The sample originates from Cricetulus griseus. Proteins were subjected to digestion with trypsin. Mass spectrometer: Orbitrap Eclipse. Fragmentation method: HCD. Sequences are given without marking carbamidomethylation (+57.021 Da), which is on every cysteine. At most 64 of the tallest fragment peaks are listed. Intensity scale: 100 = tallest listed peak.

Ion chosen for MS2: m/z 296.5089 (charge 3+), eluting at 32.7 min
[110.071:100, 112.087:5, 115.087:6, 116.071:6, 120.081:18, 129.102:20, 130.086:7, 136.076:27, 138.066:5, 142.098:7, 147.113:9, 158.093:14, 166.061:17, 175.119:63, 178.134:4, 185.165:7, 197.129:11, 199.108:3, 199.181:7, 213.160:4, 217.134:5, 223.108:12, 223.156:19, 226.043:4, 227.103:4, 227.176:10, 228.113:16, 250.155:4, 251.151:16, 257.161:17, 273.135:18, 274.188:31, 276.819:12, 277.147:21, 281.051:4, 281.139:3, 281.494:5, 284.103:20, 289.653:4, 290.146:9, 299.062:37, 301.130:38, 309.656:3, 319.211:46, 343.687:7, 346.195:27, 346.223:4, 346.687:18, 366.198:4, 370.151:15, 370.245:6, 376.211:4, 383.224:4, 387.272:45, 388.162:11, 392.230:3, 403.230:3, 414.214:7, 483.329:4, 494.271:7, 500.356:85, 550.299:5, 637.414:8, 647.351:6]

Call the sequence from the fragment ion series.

For precursor m/z 296.5089 and charge 3+: neutral mass 886.505 Da.

Series: y; read from: C-terminus; start: water plus a proton (19.018):
y1 175.119: +156.101 = R
y2 274.188: +99.069 = V
y3 387.272: +113.084 = L/I
y4 500.356: +113.084 = L/I
y5 637.414: +137.058 = H
How far from the last y ion to MH+? 250.10 = a gap consistent with S + Y

That gives [250.10 Da]HLLVR; these steps do not settle the rest. Each L may be isoleucine.

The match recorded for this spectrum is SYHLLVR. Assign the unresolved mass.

Gap 250.10 -> SY (250.095)
Whole peptide: calculated 886.502 Da, measured 886.505.

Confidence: secure
Ions assigned:
m/z 175.119: y1
m/z 274.188: y2
m/z 387.272: y3
m/z 500.356: y4
m/z 637.414: y5
m/z 319.211: y5²⁺
m/z 388.162: b3
m/z 158.093: y1-NH3
m/z 257.161: y2-NH3
m/z 370.245: y3-NH3
m/z 483.329: y4-NH3
m/z 392.230: y6-NH3²⁺
m/z 370.151: b3-H2O
m/z 223.108: a2
m/z 185.165: internal-LV-CO
m/z 199.181: internal-LL-CO
m/z 213.160: internal-LV
m/z 223.156: internal-HL-CO
m/z 227.176: internal-LL
m/z 251.151: internal-HL
m/z 273.135: internal-YH-CO
m/z 301.130: internal-YH
m/z 414.214: internal-YHL
m/z 110.071: Imm-H
m/z 112.087: Imm-R-NH3
m/z 136.076: Imm-Y